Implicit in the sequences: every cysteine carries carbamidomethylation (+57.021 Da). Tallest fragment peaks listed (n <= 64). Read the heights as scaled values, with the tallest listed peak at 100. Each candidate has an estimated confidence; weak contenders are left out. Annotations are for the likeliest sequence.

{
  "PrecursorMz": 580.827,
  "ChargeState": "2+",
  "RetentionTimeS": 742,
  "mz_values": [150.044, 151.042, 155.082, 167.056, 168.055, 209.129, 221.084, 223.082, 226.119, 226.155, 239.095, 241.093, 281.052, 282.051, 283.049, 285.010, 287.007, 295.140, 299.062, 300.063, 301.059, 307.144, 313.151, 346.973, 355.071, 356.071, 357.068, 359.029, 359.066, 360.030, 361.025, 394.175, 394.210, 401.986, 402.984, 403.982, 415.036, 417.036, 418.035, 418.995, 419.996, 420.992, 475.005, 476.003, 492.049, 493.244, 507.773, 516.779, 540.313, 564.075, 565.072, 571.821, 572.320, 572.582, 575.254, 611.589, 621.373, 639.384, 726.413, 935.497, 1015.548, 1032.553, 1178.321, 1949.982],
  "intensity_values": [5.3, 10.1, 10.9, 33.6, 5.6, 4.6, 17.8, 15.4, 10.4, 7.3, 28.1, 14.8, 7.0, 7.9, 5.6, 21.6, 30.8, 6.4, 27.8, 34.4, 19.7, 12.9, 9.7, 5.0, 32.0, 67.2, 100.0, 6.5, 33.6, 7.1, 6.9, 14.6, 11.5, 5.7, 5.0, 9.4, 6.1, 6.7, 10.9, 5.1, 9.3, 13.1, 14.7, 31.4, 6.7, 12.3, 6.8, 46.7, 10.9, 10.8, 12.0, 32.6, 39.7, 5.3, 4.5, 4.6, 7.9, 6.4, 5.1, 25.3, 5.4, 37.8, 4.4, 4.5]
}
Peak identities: {"y2 +CK": 307.144, "y3 +S": 394.175, "y4 +V": 493.244, "y9": 935.497, "y10 +P": 1032.553, "y10²⁺": 516.779, "b2 +KP": 226.155, "b6": 540.313, "b10²⁺": 507.773, "b2-NH3": 209.129, "p-H2O²⁺": 571.821, "internal-PGA": 226.119, "internal-PGAS": 313.151, "p-H2O²⁺ iso1": 572.320}
Ranking:
#1 KPGASVKVSCK: 0.99
Mods: only the fixed ones; Elemental formula: C49H89N15O15S; Theoretical neutral mass: 1159.6383 Da; Matched intensity: 26%; Bonds covered: 7 of 10; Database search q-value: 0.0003

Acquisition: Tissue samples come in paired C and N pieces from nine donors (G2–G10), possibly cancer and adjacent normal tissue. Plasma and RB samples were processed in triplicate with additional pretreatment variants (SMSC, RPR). Experimental condition: material: plasma. Protein digestion was performed with trypsin. The spectra were recorded with HCD fragmentation.